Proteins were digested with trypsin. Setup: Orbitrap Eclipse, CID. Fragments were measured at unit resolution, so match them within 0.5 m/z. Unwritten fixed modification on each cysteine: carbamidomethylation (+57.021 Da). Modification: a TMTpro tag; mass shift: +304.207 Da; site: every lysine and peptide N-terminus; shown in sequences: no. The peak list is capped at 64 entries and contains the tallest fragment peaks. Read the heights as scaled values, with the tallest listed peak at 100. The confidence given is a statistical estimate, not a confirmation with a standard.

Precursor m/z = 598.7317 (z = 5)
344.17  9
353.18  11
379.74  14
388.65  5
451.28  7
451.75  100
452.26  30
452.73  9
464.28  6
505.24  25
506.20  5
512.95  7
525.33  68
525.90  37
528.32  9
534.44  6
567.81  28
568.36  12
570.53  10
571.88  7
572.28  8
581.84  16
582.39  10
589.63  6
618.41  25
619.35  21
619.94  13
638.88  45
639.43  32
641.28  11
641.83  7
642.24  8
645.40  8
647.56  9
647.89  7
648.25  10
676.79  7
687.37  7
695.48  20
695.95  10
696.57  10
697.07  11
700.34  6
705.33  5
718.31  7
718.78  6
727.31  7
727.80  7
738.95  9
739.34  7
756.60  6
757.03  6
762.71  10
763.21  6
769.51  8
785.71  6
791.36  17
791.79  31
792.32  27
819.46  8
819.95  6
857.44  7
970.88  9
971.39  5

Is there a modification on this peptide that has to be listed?
No modification to report.

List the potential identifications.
{"AEISADNEFATFINLFPTKPR": "99%"}

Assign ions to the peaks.
451.75 -> y_5(2+); 505.24 -> b_2; 506.20 -> b_2 iso1; 525.33 -> y_6(2+); 570.53 -> y_12(3+); 581.84 -> y_7(2+); 618.41 -> b_3; 638.88 -> y_8(2+); 676.79 -> b_10(2+); 695.48 -> y_9(2+); 705.33 -> b_4; 738.95 -> y_16(3+); 762.71 -> y_17(3+); 791.79 -> y_18(3+) or b_12-18(2+); 819.46 -> y_11(2+); 857.44 -> b_13(2+); 970.88 -> b_15(2+)

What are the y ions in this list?
y5, y6, y7, y8, y9, y11, y12, y16 and y17.